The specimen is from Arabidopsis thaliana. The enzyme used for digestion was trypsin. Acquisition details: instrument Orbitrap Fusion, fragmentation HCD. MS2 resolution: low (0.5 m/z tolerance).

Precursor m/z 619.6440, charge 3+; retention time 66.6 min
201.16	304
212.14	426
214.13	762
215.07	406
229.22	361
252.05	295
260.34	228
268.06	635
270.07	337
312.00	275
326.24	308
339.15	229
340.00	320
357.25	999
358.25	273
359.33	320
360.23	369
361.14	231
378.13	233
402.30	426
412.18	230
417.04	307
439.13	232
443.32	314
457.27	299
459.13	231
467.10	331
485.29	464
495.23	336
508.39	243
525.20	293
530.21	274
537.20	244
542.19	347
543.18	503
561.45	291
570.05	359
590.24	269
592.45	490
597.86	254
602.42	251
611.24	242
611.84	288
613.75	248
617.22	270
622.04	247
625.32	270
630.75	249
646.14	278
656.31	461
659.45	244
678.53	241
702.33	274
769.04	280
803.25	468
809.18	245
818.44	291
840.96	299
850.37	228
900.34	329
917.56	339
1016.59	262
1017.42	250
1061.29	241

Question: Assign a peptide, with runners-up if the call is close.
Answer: {"NVTDLIM(ox)NVGAGGGGGAPVAA": 0.99}

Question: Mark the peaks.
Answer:
m/z 214.13: b_2
m/z 260.34: y_3
m/z 339.15: y_4-H2O
m/z 357.25: y_4
m/z 358.25: y_4 isotope
m/z 412.18: b_4-H2O
m/z 485.29: y_6
m/z 537.20: b_10++
m/z 542.19: y_7
m/z 543.18: b_5
m/z 613.75: p-H2O+++
m/z 656.31: y_9 or b_6
m/z 803.25: b_7
m/z 917.56: b_8
m/z 1016.59: b_9

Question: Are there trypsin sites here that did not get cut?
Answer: Missed sites: 0.